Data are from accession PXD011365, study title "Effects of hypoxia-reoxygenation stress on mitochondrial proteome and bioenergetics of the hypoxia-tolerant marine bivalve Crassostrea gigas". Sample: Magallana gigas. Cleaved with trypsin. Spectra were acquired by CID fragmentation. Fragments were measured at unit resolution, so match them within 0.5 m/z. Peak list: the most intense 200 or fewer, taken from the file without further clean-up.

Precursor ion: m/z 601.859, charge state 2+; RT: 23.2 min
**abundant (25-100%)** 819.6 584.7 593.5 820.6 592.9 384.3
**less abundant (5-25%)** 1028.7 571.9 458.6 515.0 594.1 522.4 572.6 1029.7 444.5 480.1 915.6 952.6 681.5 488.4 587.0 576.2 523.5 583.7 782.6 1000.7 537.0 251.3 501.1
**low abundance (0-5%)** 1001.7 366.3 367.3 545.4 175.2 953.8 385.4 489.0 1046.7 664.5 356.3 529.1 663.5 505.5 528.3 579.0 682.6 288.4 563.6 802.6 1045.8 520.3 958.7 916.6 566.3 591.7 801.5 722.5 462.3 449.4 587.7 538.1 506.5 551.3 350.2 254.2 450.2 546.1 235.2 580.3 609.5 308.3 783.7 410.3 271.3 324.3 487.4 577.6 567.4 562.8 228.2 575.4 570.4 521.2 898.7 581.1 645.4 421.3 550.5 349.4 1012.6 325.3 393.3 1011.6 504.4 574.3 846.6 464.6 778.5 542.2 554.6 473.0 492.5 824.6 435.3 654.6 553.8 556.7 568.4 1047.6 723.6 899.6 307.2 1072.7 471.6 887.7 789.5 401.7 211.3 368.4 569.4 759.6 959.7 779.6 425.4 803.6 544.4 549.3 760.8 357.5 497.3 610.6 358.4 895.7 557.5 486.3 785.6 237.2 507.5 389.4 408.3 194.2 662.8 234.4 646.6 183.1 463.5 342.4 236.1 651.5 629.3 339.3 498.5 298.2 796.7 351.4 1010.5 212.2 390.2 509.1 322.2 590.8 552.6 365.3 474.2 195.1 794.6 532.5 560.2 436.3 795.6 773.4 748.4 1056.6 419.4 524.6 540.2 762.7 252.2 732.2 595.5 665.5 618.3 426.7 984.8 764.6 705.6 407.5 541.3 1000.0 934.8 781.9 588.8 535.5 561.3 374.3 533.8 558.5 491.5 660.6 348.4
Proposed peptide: LNRPLSPHLR (0.99)
PTMs: none
Chemical formula: C53H91N19O13
Explained intensity: 46%
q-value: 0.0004
Observed mass: 1201.703 Da
Order taken from the database: L5-S6, P7-H8
Identified fragments: y(1) at 175.2; y(2) at 288.4; a(3) at 356.3; b(3)-H2O at 366.3; b(3) at 384.3; b(3) M+1 at 385.4; b(8)²⁺ at 458.6; y(8)²⁺ at 488.4; b(9)²⁺ at 515.0; y(4) at 522.4; y(4) M+1 at 523.5; y(9)²⁺ at 545.4; precursor-H2O²⁺ at 592.9; b(6)-H2O at 663.5; b(6)-NH3 at 664.5; b(6)-NH3 M+1 at 665.5; b(6) at 681.5; b(6) M+1 at 682.6; y(6) at 722.5; y(6) M+1 at 723.6; y(7)-H2O at 801.5; y(7)-NH3 at 802.6; y(7)-NH3 M+1 at 803.6; y(7) at 819.6; y(7) M+1 at 820.6; b(8) at 915.6; b(8) M+1 at 916.6; y(8)-NH3 at 958.7; y(8)-NH3 M+1 at 959.7; a(9) at 1000.7; b(9) at 1028.7; b(9) M+1 at 1029.7